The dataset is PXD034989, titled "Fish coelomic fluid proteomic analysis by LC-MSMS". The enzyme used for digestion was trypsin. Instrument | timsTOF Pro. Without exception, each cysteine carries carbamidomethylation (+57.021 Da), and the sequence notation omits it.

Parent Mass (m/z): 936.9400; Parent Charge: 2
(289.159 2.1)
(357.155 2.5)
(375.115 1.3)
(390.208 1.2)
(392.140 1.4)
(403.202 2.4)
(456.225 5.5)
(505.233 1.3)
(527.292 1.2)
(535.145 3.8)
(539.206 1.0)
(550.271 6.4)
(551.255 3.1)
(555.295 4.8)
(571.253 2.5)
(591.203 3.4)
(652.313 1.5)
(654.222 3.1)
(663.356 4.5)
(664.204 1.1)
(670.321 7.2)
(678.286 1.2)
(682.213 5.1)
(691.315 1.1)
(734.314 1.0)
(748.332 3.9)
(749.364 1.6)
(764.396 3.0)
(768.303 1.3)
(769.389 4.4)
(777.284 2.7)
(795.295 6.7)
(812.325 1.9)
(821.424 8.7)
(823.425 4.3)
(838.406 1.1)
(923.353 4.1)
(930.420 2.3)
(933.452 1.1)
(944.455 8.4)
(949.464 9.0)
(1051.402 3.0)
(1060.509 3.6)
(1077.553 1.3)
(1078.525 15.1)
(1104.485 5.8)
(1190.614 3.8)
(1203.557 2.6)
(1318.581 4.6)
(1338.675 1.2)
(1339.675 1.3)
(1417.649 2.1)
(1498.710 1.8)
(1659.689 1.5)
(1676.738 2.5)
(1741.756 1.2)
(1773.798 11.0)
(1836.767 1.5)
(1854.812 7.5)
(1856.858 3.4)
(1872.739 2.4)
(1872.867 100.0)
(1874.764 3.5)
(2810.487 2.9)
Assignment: VPCVVDVCPVGWDSQR (99%)
Elemental formula: C80H125N23O25S2 | Monoisotopic mass: 1871.8658 Da | Error: -0.2 ppm | Matched intensity: 55% | Backbone bonds with an ion: 12 of 15 | Measured neutral mass: 1871.865 Da | Residues the ladder does not order: P9-V10, S14-R16
Interpreted peaks: 357.16: b3, 390.21: y3, 456.23: b4, 505.23: y4, 555.30: b5, 571.25: internal-PCVVD, 652.31: b6-H2O, 670.32: b6, 691.32: y5, 748.33: y6, 769.39: b7, 944.46: y8, 1104.49: y9, 1203.56: y10, 1318.58: y11, 1417.65: y12, 1498.71: y13-H2O, 1676.74: y14, 1773.80: y15, 1872.87: p
Further peaks fit a co-eluting peptide: DSDGCFIQQGTLFNNR [z=2] - 289.16: y2, 375.12: b4, 403.20: y3, 535.15: b5, 550.27: y4, 663.36: y5, 682.21: b6, 795.30: b7, 821.42: y7, 923.35: b8